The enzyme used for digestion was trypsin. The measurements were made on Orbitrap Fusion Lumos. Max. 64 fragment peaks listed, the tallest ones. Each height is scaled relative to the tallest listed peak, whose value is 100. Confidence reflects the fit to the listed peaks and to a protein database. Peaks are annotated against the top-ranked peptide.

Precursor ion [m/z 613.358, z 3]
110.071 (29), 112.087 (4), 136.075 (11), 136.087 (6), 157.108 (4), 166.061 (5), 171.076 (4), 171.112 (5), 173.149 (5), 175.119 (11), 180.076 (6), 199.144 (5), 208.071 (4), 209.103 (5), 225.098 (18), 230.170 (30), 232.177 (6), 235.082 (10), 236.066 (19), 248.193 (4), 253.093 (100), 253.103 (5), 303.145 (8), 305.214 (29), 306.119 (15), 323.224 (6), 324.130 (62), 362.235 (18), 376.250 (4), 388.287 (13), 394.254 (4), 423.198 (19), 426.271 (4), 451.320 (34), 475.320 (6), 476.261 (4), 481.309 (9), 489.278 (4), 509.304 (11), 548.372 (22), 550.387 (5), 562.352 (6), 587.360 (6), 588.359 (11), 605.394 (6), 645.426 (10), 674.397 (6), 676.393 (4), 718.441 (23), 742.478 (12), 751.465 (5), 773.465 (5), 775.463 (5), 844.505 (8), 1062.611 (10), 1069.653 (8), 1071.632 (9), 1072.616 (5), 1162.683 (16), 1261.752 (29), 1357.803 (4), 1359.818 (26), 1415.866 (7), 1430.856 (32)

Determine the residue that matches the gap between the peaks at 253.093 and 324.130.
Subtraction gives 71.037, which matches the residue mass of alanine (A) (71.037).

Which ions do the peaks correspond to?
451.320 = y1, 548.372 = y2, 645.426 = y3, 742.478 = y4, 1415.866 = y10, 253.093 = b2, 324.130 = b3, 423.198 = b4, 235.082 = b2-H2O, 306.119 = b3-H2O, 225.098 = a2, 171.112 = int. AV, 199.144 = int. VV, 209.103 = int. HA, 476.261 = int. GVYR, 110.071 = imm(H), 112.087 = imm(R-NH3), 136.075 = imm(Y), 305.214 = cleaved tag

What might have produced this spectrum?
1. DHAVVVGVYRPPPK[+304.2071]	confident, 99%